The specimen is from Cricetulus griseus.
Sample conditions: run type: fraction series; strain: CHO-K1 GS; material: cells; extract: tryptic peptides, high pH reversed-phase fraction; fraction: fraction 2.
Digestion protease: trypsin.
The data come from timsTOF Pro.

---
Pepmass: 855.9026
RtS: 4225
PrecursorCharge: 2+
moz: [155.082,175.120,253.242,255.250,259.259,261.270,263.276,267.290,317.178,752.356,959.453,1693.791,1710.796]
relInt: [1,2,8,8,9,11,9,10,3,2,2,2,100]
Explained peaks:
- precursor, 1710.796
- b4, 752.356
- y1, 175.120
- y8, 959.453
Putative IDs:
- [+304.2071]-C[+57.0215]ESAPGC[+57.0215]GVWQR: weak, 60%